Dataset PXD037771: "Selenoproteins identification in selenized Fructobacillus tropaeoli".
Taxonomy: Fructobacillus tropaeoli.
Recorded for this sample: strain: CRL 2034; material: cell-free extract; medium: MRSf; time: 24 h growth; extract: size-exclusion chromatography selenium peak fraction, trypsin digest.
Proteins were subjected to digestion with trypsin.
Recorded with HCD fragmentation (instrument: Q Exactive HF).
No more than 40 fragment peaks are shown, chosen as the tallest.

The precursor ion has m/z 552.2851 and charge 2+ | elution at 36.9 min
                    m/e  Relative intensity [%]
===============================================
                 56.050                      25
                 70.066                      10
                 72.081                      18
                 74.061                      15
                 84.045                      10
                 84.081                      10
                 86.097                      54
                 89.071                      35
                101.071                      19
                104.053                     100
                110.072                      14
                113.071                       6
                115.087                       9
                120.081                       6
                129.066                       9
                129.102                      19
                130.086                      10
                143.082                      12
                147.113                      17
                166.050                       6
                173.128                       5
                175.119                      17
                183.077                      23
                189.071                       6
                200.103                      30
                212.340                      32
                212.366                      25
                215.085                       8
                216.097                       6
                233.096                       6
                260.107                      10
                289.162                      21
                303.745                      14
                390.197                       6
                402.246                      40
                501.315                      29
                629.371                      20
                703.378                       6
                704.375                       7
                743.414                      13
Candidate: AGMTNQVINR (prob. 99%)
Modified residues: none
Formula: C44H78N16O15S
Calculated monoisotopic mass: 1102.5553 Da
Backbone bonds with an ion: 8 of 9
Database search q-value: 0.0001
Neutral mass: 1102.556 Da
Order not shown by the fragments: A1-G2
Annotated peaks:
- 175.119: y(1)
- 289.162: y(2)
- 402.246: y(3)
- 501.315: y(4)
- 629.371: y(5)
- 743.414: y(6)
- 129.066: b(2)
- 260.107: b(3)
- 101.071: a(2)
- 189.071: int GM
- 215.085: int MT-H2O
- 216.097: int TN
- 233.096: int MT
- 72.081: Imm-V
- 74.061: Imm-T
- 84.045: Imm-Q-NH3
- 86.097: Imm-L/I
- 104.053: Imm-M